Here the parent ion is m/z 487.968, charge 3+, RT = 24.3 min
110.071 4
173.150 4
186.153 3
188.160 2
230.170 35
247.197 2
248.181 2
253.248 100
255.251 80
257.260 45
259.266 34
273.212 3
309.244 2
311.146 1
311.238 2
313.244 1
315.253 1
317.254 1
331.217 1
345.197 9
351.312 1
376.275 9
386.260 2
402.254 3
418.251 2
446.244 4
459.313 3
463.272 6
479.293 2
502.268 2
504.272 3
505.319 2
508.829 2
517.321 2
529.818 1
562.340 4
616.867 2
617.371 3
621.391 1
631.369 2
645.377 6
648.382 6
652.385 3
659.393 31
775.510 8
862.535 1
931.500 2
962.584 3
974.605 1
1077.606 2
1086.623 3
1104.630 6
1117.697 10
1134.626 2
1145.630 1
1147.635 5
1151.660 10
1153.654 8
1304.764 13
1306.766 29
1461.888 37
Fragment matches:
- whole tag, 230.170
- b1, 345.197
- y1, 376.275
- b3++, 402.254
- a2, 418.251
- b2, 446.244
- b5++, 479.293
- y2, 505.319
- y5++, 508.829
- y3, 562.340
- y4, 659.393
- a3, 775.510
- b6, 1086.623
- y6, 1117.697
- prec, 1461.888
Possible peptides: {"[TMT6plex]-DTK[TMT6plex]PGEK[TMT6plex]": "99%"}
Modifications: a TMT 6/10/11-plex tag on the N-terminus, a TMT 6/10/11-plex tag on K3 and a TMT 6/10/11-plex tag on K7
Formula: C56[13C]12H115N12[15N]3O19
Bond coverage: 6 of 6
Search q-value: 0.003
Precursor neutral mass: 1460.882 Da

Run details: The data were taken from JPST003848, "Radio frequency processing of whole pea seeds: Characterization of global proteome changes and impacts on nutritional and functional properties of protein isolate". Species sampled: Lathyrus oleraceus subsp. oleraceus. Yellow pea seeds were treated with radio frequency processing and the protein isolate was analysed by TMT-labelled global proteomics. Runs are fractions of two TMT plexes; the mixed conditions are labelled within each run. Sample conditions: material: seed protein isolate. The digesting enzyme was trypsin. Instrument used: Q Exactive.